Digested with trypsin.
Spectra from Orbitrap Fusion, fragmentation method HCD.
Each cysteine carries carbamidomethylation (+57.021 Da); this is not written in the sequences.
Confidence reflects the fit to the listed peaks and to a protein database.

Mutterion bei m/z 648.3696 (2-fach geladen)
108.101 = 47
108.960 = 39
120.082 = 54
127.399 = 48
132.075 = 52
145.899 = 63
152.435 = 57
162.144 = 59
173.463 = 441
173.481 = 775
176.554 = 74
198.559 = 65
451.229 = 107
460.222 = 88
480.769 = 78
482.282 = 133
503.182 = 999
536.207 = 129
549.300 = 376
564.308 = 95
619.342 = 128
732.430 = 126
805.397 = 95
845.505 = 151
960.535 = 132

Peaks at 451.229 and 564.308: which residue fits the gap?
The spacing comes out at 113.079. That corresponds to leucine or isoleucine (L/I), residue mass 113.084.

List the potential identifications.
VVHDIIHAVHR
Confidence: 99%

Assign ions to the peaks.
451.229	b4+
480.769	y8++
482.282	y4+
549.300	y9++
564.308	b5+
619.342	y5+
732.430	y6+
845.505	y7+
960.535	y8+